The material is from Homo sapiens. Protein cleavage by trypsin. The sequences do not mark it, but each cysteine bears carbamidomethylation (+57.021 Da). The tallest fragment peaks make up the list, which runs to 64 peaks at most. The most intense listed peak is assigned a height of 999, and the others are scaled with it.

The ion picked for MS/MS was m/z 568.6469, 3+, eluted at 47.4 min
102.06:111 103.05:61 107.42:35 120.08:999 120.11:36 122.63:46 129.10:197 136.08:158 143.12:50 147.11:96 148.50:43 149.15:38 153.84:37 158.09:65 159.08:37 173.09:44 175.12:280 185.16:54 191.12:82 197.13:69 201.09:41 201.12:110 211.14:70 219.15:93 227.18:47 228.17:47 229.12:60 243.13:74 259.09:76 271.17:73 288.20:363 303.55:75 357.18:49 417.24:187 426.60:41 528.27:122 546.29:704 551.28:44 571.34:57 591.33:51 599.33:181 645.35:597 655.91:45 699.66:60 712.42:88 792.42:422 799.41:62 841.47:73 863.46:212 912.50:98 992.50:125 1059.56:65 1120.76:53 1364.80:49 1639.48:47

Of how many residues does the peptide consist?
It has 14 residues.

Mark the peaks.
102.06	Imm-E
120.08	Imm-F
158.09	y1-NH3
173.09	EA-CO internal
175.12	y1
201.09	EA internal
201.12	VQ[Deamidated]-CO internal
211.14	b2-NH3
227.18	II internal
228.17	b2
229.12	VQ[Deamidated] internal
243.13	EI internal
259.09	EE internal
271.17	y2-NH3
288.20	y2
417.24	y3
528.27	y4-H2O
546.29	y4
571.34	a5
599.33	b5
645.35	y5
712.42	b6
792.42	y6
841.47	b7
863.46	y7
912.50	b8
992.50	y8
1059.56	b9

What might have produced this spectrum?
VKEEIIEAFVQ[Deamidated]ELR (secure)